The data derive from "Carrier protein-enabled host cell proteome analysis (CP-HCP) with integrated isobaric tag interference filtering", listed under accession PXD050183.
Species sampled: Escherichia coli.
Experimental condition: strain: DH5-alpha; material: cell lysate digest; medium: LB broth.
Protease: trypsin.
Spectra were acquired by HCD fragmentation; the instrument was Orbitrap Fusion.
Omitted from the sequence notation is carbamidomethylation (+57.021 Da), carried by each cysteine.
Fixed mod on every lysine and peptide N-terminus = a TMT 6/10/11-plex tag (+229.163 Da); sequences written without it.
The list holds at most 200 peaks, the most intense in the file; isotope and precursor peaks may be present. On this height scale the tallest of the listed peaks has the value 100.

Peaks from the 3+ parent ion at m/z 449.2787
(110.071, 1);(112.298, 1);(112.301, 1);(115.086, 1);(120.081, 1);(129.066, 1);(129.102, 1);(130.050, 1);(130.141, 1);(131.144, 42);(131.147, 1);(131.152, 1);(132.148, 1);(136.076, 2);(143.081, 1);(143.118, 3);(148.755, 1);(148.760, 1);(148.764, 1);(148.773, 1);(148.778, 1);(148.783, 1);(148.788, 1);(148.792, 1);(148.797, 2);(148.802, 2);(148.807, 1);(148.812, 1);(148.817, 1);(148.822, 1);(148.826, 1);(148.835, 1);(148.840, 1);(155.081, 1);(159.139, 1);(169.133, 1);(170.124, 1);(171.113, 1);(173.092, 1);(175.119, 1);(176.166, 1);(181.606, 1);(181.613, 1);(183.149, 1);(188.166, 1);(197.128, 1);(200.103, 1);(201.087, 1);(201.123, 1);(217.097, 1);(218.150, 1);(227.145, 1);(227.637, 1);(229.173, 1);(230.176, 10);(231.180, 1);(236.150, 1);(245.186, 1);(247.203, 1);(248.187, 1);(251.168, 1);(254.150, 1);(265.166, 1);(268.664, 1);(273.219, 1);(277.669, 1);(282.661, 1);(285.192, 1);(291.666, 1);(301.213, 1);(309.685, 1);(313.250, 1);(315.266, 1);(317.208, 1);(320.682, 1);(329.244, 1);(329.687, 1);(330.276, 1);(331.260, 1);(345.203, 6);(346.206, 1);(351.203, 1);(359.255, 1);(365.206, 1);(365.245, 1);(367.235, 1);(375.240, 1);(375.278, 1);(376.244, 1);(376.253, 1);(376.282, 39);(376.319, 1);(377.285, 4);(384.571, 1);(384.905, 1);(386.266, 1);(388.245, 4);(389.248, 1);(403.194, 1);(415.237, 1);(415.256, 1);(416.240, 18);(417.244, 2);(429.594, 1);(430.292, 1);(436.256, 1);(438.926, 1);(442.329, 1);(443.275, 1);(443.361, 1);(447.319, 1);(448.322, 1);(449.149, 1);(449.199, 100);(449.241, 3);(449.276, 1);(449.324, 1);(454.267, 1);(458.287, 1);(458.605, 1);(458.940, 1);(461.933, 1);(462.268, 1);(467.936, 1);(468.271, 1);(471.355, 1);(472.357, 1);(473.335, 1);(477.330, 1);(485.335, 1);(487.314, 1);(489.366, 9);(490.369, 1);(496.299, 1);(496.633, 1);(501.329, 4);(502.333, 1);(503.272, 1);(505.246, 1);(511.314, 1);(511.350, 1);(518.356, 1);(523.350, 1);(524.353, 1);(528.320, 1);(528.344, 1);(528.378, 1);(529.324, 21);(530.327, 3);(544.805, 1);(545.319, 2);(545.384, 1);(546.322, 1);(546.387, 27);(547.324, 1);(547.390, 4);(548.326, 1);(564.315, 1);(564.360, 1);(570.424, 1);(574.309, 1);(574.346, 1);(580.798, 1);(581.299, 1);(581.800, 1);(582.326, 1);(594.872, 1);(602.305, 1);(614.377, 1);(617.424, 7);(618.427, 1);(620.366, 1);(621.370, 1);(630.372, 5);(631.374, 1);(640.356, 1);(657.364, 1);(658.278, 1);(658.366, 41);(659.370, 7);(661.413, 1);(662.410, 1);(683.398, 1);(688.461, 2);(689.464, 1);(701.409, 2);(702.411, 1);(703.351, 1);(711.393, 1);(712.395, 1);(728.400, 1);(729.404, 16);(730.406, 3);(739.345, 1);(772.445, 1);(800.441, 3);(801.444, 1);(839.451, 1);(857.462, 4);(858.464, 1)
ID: DALEAAGLK, 99%
Formula: C54[13C]8H106N12[15N]2O18
Error: +9.2 ppm
Bonds covered: 8 of 8
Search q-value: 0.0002
From protein: Probable transcriptional regulatory protein YebC (yebC, P67176)
Assignments: 115.086 -> AA-CO internal; 129.066 -> AG internal; 130.141 -> tag reporter; 131.144 -> tag reporter; 131.147 -> tag reporter; 131.152 -> tag reporter; 132.148 -> tag reporter iso1; 143.081 -> AA internal; 245.186 -> y2^2; 317.208 -> a1; 345.203 -> b1; 346.206 -> b1 iso1; 359.255 -> y1-NH3; 376.282 -> y1; 377.285 -> y1 iso1; 388.245 -> a2; 389.248 -> a2 iso1; 416.240 -> b2; 417.244 -> b2 iso1; 443.275 -> precursor-H2O^3; 449.276 -> precursor^3; 471.355 -> y2-H2O; 472.357 -> y2-H2O iso1; 489.366 -> y2; 490.369 -> y2 iso1; 501.329 -> a3; 502.333 -> a3 iso1; 511.314 -> b3-H2O; 528.378 -> y3-H2O; 529.324 -> b3; 530.327 -> b3 iso1; 546.387 -> y3; 547.390 -> y3 iso1; 617.424 -> y4; 618.427 -> y4 iso1; 630.372 -> a4; 631.374 -> a4 iso1; 640.356 -> b4-H2O; 658.366 -> b4; 659.370 -> b4 iso1; 688.461 -> y5; 689.464 -> y5 iso1; 701.409 -> a5; 702.411 -> a5 iso1; 711.393 -> b5-H2O; 712.395 -> b5-H2O iso1; 729.404 -> b5; 730.406 -> b5 iso1; 772.445 -> a6; 800.441 -> b6; 801.444 -> b6 iso1; 839.451 -> b7-H2O; 857.462 -> b7; 858.464 -> b7 iso1